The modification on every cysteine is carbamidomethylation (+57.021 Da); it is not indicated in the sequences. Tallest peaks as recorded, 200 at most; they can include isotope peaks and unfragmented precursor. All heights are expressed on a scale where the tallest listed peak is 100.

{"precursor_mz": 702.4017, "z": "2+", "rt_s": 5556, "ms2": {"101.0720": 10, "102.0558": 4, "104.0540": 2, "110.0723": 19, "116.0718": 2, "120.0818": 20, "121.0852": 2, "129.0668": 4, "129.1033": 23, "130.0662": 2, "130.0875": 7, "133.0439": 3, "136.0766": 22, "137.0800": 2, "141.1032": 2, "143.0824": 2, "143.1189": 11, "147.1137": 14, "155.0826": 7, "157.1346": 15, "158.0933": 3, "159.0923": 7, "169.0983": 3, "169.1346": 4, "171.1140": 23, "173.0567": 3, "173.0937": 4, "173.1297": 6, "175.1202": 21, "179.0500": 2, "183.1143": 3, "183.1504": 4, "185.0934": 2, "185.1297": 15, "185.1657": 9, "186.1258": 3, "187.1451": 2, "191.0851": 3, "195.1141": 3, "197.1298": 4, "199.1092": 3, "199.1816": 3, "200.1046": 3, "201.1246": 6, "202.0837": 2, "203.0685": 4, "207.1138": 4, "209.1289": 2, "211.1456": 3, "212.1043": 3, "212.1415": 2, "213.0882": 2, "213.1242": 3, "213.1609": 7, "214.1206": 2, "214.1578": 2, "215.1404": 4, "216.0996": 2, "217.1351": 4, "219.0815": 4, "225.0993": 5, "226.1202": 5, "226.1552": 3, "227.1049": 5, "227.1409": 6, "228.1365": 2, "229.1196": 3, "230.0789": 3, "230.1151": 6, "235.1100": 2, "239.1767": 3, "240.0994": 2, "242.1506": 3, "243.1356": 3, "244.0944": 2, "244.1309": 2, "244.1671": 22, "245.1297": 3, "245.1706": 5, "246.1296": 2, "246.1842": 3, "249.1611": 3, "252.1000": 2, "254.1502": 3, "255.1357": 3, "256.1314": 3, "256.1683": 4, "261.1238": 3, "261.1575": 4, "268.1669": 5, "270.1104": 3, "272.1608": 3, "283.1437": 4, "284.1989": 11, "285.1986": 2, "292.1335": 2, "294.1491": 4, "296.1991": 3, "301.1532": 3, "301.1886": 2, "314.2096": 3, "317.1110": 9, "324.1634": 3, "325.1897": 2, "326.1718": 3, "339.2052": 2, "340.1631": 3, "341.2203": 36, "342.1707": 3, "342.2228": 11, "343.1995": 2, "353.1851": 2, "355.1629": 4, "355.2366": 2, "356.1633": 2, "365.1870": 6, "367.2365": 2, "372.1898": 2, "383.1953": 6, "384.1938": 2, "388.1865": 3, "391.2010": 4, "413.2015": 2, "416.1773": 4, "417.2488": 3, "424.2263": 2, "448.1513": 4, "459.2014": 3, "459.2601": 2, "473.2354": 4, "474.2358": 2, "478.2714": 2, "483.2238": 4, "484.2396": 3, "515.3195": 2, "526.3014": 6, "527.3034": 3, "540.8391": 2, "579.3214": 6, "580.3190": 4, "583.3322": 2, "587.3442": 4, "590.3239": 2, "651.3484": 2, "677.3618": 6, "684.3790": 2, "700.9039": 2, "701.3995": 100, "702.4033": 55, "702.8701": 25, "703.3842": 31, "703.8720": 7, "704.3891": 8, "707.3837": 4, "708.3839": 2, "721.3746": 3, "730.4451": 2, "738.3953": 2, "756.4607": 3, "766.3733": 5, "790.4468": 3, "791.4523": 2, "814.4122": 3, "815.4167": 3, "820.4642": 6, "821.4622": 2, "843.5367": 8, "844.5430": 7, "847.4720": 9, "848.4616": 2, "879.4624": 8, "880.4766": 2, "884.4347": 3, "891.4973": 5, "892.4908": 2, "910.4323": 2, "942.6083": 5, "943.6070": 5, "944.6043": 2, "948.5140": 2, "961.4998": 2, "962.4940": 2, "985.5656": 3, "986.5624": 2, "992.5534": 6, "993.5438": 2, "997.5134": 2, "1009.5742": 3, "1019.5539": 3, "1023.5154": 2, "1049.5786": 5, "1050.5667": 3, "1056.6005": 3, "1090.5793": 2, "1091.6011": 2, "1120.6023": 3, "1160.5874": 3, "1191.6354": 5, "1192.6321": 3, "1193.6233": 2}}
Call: VALATQLQTLAM[+15.9949]K - 0.99
Molecular formula: C61H110N16O19S
Calculated mass: 1402.7854 Da
Precursor error: +2.5 ppm
Matched intensity: 19%
Bond coverage: 11 of 12
Protein match: Transmembrane protein (CAALFM_C500100CA, A0A1D8PMU2)
Position in protein: 34-46
Species: Candida albicans
Measured neutral mass: 1402.789 Da
Assigned peaks: 147.1137 = y1+ +K, 294.1491 = y2+ +M[+15.9949], 365.1870 = y3+ +A, 478.2714 = y4+ +L, 579.3214 = y5+ +T, 707.3837 = y6+ +Q, 820.4642 = y7+ +L, 948.5140 = y8+ +Q, 1049.5786 = y9+ +T, 1120.6023 = y10+ +A, 171.1140 = b2+ +VA, 284.1989 = b3+ +L, 355.2366 = b4+ +A, 129.1033 = y1-H2O+, 130.0875 = y1-NH3+, 301.1886 = y3-CH4SO+, 515.3195 = y5-CH4SO+, 143.1189 = a2+, 702.4033 = p++, 101.0720 = immonium Q, 104.0540 = immonium M, 708.3839 = y6+ isotope, 821.4622 = y7+ isotope

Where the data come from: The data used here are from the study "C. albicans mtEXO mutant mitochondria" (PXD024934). The sample was prepared from Candida albicans. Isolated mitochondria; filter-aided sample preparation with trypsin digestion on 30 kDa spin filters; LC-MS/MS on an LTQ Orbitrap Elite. Recorded for this sample: material: isolated mitochondria; extract: FASP trypsin digest. The peptides result from digestion with trypsin. Instrument: LTQ Orbitrap Elite; fragmentation: HCD.